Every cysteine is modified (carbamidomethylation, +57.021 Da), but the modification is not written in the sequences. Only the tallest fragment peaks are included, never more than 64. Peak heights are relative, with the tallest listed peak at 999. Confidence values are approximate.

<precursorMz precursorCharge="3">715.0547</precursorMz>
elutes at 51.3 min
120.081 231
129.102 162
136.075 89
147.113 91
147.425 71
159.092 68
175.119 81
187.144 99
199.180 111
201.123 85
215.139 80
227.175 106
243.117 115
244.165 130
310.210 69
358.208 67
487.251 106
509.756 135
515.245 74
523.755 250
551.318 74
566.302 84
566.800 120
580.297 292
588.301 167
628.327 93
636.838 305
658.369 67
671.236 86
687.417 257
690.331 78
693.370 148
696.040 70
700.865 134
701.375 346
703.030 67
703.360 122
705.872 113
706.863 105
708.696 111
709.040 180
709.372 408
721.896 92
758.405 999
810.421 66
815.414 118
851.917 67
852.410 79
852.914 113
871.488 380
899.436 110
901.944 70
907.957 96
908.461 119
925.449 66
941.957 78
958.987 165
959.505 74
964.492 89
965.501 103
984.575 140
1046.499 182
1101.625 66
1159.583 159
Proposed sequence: ANRNNVTEFILLGLTENPK
ID confidence: 99%
Also possible: none
Elemental formula: C94H155N27O30
Calculated mass: 2142.1433 Da
Precursor error: -0.5 ppm
Share of listed intensity explained: 58%
Backbone bonds with an ion: 11 of 18
Marked peaks: imm. F at 120.08, y1-H2O at 129.10, y1 at 147.11, int LT-CO at 187.14, int IL-CO at 199.18, int VT at 201.12, int LT at 215.14, int IL at 227.18, y2 at 244.17, y3 at 358.21, y4 at 487.25, b9-NH3²⁺ at 515.25, b9²⁺ at 523.76, b10²⁺ at 580.30, y5 at 588.30, b11-NH3²⁺ at 628.33, b11²⁺ at 636.84, y6 at 701.38, prec-NH3³⁺ at 709.37, b13²⁺ at 721.90, y7 at 758.41, y8 at 871.49, b8 at 899.44, y9 at 984.58, b9 at 1046.50, b10 at 1159.58

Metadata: Conditions of this sample: run type: standard. The method of fragmentation was HCD. The sample consists of synthetic peptides.